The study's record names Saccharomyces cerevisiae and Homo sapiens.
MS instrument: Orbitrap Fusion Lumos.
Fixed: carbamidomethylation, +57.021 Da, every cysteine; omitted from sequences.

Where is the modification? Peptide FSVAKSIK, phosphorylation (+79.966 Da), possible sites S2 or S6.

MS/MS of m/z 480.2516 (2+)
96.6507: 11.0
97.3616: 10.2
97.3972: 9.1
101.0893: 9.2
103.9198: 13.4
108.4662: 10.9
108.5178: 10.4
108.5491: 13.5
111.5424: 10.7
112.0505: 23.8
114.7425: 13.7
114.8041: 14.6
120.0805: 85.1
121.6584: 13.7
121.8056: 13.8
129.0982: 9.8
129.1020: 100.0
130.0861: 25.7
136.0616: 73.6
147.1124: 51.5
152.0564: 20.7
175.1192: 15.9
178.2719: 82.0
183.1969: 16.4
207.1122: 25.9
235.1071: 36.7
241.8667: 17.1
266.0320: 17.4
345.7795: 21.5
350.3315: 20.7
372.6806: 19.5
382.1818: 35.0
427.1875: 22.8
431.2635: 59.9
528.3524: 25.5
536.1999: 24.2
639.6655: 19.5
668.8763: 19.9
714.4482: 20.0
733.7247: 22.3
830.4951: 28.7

There is a fit between b2 at 235.1071 and y3 at 427.1875 and S6, and none between b2 at 235.1071 and y3 at 427.1875 and S2. The site of modification is S6; the peptide is FSVAKS(+79.97)IK.

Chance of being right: 98%
What each peak is:
120.08	imm. F
129.10	y1-H2O
130.09	y1-NH3
147.11	y1
207.11	a2
235.11	b2
427.19	y3
431.26	parent-H3PO4^2
528.35	y5-H3PO4
714.45	y7-H3PO4